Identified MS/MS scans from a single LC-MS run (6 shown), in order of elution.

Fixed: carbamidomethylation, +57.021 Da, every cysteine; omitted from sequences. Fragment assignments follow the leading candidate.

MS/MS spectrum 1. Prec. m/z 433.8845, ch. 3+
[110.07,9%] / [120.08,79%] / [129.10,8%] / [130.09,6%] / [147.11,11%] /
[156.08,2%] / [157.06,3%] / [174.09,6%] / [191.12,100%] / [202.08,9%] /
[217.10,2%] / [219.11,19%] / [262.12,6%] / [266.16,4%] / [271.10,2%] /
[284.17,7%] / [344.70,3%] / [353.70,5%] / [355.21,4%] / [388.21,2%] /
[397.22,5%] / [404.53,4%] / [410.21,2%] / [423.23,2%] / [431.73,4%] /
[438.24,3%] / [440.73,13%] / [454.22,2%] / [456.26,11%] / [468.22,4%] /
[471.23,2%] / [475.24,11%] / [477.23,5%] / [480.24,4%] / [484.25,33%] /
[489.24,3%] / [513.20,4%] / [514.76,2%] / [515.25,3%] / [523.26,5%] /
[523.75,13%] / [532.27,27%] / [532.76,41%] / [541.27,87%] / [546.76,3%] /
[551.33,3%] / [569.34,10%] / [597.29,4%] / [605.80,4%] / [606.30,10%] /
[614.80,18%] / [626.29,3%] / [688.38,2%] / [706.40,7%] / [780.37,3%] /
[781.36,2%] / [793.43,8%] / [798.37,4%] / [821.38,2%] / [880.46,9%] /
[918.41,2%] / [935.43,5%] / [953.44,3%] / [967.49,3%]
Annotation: 147.11: y1 +K, 284.17: y2 +H, 355.21: y3 +A, 456.26: y4 +T, 569.34: y5 +L, 706.40: y6 +H, 353.70: y6^2, 793.43: y7 +S, 397.22: y7^2, 880.46: y8 +S, 440.73: y8^2, 967.49: y9 +S, 484.25: y9^2, 541.27: y10^2 +N, 614.80: y11^2 +F, 410.21: y11^3, 219.11: b2 +AF, 129.10: y1-H2O, 130.09: y1-NH3, 266.16: y2-H2O, 438.24: y4-H2O, 551.33: y5-H2O, 688.38: y6-H2O, 344.70: y6-H2O^2, 388.21: y7-H2O^2, 431.73: y8-H2O^2, 475.24: y9-H2O^2, 532.27: y10-H2O^2, 532.76: y10-NH3^2, 605.80: y11-H2O^2, 606.30: y11-NH3^2, 191.12: a2, 174.09: int NS-CO, 202.08: int NS, 262.12: int FN, 423.23: int HLTA, 110.07: Imm-H, 120.08: Imm-F
Likeliest peptide: AFNSSSHLTAHK
Confidence: 99%
Elemental formula: C56H86N18O18
Theoretical neutral mass: 1298.6367 Da
Observed mass: 1298.632 Da
Residues the ladder does not order: none

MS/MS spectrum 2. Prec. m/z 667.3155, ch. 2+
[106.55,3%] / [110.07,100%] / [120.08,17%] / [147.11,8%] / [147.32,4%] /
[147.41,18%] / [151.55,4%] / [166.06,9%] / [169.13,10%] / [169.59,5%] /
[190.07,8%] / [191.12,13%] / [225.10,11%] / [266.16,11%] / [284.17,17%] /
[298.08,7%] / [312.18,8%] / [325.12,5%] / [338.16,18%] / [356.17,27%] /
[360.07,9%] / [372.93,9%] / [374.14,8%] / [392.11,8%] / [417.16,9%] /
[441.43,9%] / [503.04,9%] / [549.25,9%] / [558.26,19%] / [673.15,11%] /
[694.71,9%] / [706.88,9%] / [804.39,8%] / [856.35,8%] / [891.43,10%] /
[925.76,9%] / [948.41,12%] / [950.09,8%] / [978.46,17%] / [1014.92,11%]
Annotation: 147.11: y1 +K, 284.17: y2 +H, 804.39: y7, 891.43: y8 +S, 978.46: y9 +S, 558.26: y10^2 +H, 356.17: b3 +AFH, 266.16: y2-H2O, 549.25: y10-H2O^2, 338.16: b3-H2O, 191.12: a2, 225.10: int HS, 110.07: Imm-H, 120.08: Imm-F
Likeliest peptide: AFHSSSSFQAHK
Confidence: 99%
Elemental formula: C59H84N18O18
Theoretical neutral mass: 1332.6211 Da
Observed mass: 1332.616 Da
Residues the ladder does not order: A1-F2, S6-A10

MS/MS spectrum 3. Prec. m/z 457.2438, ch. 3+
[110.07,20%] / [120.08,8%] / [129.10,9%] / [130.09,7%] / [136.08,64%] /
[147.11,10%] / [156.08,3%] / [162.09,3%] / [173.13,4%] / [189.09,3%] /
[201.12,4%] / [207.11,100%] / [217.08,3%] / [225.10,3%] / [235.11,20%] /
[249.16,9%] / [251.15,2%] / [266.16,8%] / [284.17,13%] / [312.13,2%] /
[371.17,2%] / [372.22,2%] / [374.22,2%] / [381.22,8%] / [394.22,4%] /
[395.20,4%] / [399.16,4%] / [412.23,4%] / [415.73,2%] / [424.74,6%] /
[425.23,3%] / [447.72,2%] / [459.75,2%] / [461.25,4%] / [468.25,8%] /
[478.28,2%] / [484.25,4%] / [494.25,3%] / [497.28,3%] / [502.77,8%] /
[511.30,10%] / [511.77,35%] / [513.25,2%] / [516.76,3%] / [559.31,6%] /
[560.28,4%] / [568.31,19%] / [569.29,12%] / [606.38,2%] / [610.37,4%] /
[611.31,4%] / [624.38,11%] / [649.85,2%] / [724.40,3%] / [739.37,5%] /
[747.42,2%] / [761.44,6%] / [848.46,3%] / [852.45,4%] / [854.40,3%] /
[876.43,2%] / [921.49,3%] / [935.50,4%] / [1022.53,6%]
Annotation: 147.11: y1 +K, 284.17: y2 +H, 412.23: y3 +Q, 511.30: y4 +V, 624.38: y5 +L, 761.44: y6 +H, 381.22: y6^2, 848.46: y7 +S, 424.74: y7^2, 935.50: y8 +S, 468.25: y8^2, 1022.53: y9 +S, 511.77: y9^2, 568.31: y10^2 +I, 649.85: y11^2 +Y, 235.11: b2 +AY, 129.10: y1-H2O, 130.09: y1-NH3, 266.16: y2-H2O, 394.22: y3-H2O, 395.20: y3-NH3, 415.73: y7-H2O^2, 502.77: y9-H2O^2, 559.31: y10-H2O^2, 207.11: a2, 173.13: int IS-CO, 201.12: int IS, 225.10: int SH, 251.15: int HL, 399.16: int SSSH, 478.28: int HLVQ, 110.07: Imm-H, 136.08: Imm-Y
Likeliest peptide: AYISSSHLVQHK
Confidence: 99%
Elemental formula: C61H96N18O18
Theoretical neutral mass: 1368.7150 Da
Observed mass: 1368.710 Da
Residues the ladder does not order: none

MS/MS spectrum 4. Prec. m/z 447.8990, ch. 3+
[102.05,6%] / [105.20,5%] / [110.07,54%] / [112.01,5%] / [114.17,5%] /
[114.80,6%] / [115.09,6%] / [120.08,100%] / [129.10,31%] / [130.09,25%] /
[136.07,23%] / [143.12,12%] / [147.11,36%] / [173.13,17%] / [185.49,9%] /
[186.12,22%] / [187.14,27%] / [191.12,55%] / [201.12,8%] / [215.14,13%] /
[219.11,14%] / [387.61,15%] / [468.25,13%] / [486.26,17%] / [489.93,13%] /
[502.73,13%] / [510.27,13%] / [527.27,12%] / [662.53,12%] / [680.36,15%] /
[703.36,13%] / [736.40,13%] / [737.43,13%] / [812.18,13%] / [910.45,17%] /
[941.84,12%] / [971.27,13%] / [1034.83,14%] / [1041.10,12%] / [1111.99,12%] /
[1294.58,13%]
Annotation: 147.11: y1 +K, 486.26: y4 +TTH, 736.40: y6 +HL, 219.11: b2 +AF, 129.10: y1-H2O, 130.09: y1-NH3, 468.25: y4-H2O, 191.12: a2, 187.14: int LT-CO, 215.14: int LT, 110.07: Imm-H, 120.08: Imm-F
Likeliest peptide: AFNVSSHLTTHK
Confidence: 90%
Elemental formula: C59H92N18O18
Theoretical neutral mass: 1340.6837 Da
Observed mass: 1340.675 Da
Residues the ladder does not order: A1-F2, N3-S6, H7-L8, T9-H11

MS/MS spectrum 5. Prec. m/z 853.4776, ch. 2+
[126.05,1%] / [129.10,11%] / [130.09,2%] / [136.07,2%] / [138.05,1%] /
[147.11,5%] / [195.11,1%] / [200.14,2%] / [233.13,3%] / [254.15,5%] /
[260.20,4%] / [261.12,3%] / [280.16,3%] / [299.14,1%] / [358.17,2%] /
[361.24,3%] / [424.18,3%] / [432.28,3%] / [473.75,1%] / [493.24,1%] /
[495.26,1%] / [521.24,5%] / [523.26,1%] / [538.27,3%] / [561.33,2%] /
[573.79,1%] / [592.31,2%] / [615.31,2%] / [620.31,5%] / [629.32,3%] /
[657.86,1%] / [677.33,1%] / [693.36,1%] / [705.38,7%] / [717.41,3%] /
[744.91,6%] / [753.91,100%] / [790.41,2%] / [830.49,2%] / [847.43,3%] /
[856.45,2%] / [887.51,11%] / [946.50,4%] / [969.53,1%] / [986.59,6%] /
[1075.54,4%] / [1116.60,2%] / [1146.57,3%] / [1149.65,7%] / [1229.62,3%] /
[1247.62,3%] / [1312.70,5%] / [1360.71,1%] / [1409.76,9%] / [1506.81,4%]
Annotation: 147.11: y1 +K, 260.20: y2 +L, 361.24: y3 +T, 432.28: y4 +A, 561.33: y5 +E, 717.41: y7 +GV, 830.49: y8 +L, 887.51: y9 +G, 986.59: y10 +V, 1149.65: y11 +Y, 1312.70: y12 +Y, 1409.76: y13 +P, 705.38: y13^2, 1506.81: y14 +P, 753.91: y14^2, 200.14: b2 +AK, 129.10: y1-H2O, 130.09: y1-NH3, 744.91: y14-H2O^2, 280.16: b3-NH3, 629.32: b12-NH3^2, 195.11: int PP, 233.13: int PY-CO, 261.12: int PY, 358.17: int PPY, 521.24: int PPYY, 523.26: int PYYV, 620.31: int PPYYV, 677.33: int PPYYVG, 693.36: int PYYVGL, 136.07: Imm-Y
Likeliest peptide: AKPPYYVGLGVEATLK
Confidence: 99%
Elemental formula: C81H128N18O22
Theoretical neutral mass: 1704.9451 Da
Observed mass: 1704.941 Da
Residues the ladder does not order: A1-K2, G10-V11

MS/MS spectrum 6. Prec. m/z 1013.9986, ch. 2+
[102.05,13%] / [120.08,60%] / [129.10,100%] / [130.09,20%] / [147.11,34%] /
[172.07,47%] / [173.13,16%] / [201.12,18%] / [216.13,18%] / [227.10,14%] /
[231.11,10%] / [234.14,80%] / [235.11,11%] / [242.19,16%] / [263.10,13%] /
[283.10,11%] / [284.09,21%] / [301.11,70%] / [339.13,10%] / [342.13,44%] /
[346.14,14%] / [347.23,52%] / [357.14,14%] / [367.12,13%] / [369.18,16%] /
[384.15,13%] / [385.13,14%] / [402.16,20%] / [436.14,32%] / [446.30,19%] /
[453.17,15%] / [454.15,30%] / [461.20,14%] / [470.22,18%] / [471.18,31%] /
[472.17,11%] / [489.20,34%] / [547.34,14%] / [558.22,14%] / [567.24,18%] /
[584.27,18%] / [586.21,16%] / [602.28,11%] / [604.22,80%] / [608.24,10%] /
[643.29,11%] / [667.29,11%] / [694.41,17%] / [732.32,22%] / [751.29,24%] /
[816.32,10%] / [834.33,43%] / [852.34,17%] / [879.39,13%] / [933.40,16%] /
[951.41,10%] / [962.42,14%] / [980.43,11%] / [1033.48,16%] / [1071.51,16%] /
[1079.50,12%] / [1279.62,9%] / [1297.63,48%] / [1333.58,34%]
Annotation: 147.11: y1 +K, 234.14: y2 +S, 347.23: y3 +L, 446.30: y4 +V, 547.34: y5 +T, 694.41: y6 +F, 1297.63: y11, 172.07: b2 +NG, 301.11: b3 +E, 402.16: b4 +T, 489.20: b5 +S, 602.28: b6 +L, 1333.58: b12, 667.29: b12^2, 129.10: y1-H2O, 130.09: y1-NH3, 216.13: y2-H2O, 1279.62: y11-H2O, 283.10: b3-H2O, 284.09: b3-NH3, 384.15: b4-H2O, 385.13: b4-NH3, 471.18: b5-H2O, 472.17: b5-NH3, 584.27: b6-H2O, 470.22: b9-NH3^2, 732.32: b13-NH3^2, 173.13: int SL-CO, 201.12: int SL, 227.10: int PE, 235.11: int DF-CO, 242.19: int LK, 263.10: int DF, 342.13: int PED, 604.22: int PEDFD, 751.29: int PEDFDF, 102.05: Imm-E, 120.08: Imm-F
Likeliest peptide: NGETSLKPEDFDFTVLSK
Confidence: 99%
Elemental formula: C90H139N21O32
Theoretical neutral mass: 2025.9895 Da
Observed mass: 2025.983 Da
Residues the ladder does not order: N1-G2, P8-D12

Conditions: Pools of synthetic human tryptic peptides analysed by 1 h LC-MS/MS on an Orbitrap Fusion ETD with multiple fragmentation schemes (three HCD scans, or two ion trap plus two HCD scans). Recorded for this sample: run type: standard. Spectra were acquired by HCD fragmentation. Source: synthetic peptides.